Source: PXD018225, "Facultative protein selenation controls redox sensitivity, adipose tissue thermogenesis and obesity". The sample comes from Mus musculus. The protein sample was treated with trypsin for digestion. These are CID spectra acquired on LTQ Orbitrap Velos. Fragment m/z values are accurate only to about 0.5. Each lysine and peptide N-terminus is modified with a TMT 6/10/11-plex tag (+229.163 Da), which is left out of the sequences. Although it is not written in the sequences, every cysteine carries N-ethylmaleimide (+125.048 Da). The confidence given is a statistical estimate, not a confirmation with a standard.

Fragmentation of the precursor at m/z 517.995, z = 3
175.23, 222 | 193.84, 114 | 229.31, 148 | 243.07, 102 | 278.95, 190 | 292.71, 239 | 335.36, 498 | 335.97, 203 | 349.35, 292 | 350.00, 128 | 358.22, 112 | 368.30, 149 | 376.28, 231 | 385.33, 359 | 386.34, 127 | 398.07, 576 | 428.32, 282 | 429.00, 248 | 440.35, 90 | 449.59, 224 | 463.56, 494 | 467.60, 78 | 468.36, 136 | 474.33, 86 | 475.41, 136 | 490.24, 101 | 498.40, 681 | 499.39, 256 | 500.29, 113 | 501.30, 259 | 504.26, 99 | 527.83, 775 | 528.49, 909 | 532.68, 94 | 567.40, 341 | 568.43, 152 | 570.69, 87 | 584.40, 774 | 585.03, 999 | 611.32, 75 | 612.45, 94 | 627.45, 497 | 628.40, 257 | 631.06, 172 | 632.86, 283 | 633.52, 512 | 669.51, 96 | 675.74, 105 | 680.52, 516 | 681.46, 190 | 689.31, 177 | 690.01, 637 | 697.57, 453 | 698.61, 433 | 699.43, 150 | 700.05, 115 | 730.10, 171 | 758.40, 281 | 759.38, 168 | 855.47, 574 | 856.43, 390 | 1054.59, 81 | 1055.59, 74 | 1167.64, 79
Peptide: RVVLPMELPIR
Probability: 99%
Theoretical neutral mass: 1550.9533 Da | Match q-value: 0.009 | Precursor neutral mass: 1550.963 Da
Peak identities:
  527.83 b7^2+
  498.40 y4
  398.07 b5^2+
  855.47 y7
  680.52 b4-NH3 or b10-H2O^2+
  627.45 y5
  463.56 b6^2+
  697.57 b4
  856.43 y7 13C
  385.33 y3
  567.40 b3-NH3
  349.35 b4^2+
  632.86 b9^2+
  428.32 y7^2+
  758.40 y6
  628.40 y5 13C
  499.39 y4 13C
  292.71 b3^2+
  175.23 y1
  759.38 y6 13C
  568.43 b3-NH3 13C
  368.30 y3-NH3
  468.36 b2-NH3
  193.84 b1^2+
  669.51 a4
  1054.59 b7
  1167.64 b8